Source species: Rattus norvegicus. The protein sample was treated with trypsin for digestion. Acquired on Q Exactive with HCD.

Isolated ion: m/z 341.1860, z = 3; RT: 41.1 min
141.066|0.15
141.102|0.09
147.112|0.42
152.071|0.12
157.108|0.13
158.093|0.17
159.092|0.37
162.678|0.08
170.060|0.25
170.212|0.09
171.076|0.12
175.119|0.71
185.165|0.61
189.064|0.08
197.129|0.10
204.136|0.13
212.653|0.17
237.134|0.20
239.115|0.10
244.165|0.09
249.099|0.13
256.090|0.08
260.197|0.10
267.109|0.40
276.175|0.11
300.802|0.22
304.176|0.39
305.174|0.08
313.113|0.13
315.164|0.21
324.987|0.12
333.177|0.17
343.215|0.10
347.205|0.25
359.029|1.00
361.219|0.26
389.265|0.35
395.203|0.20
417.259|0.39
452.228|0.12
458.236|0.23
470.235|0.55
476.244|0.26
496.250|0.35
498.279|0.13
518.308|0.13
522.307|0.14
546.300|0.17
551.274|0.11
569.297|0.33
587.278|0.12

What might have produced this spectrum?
{"RFLEEATR": 0.98}

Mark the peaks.
157.11 y1-H2O, 158.09 y1-NH3, 175.12 y1, 304.18 b2, 347.21 y3, 389.27 a3, 417.26 b3, 458.24 y4-H2O, 476.24 y4, 518.31 a4, 546.30 b4, 587.28 y5-H2O

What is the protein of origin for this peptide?
Carbamoyl-phosphate synthase [ammonia], mitochondrial (Cps1, P07756), residues 1150 to 1157.

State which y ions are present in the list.
y1, y3 and y4.

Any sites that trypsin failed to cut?
1 found, after R1.

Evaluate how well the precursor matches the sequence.
The computed m/z is 341.1857; the error is therefore +0.9 ppm.